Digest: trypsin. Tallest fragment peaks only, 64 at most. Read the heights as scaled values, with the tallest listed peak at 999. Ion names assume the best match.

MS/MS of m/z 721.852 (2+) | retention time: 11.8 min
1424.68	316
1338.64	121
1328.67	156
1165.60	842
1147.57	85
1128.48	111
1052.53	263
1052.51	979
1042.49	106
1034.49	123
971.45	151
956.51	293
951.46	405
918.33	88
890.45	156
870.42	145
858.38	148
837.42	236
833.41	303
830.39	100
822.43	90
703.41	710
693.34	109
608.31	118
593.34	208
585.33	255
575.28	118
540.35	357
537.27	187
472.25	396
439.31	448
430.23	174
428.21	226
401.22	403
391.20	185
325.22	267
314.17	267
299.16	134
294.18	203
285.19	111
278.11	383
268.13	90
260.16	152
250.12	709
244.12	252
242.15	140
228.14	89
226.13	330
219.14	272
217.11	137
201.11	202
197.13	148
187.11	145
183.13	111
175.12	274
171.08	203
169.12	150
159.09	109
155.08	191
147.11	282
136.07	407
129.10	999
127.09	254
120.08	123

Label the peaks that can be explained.
175.12 is y1+, 401.22 is y3+, 472.25 is y4+, 585.33 is y5+, 837.42 is y7+, 951.46 is y8+, 1052.51 is y9+, 1165.60 is y10+, 1328.67 is y11+, 278.11 is b2+, 391.20 is b3+, 858.38 is b7+, 971.45 is b8+, 1042.49 is b9+, 250.12 is a2+, 136.07 is imm Y

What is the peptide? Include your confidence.
NYLTNDHLAPER
Probability correct: 99%

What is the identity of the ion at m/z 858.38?
That's b7+ at m/z 858.38, in other words the first 7 residues (NYLTNDH), charge 1+.

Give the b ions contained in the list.
b2, b3, b7, b8 and b9.

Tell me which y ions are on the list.
y1, y3, y4, y5, y7, y8, y9, y10 and y11.

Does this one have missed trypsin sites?
No site was missed.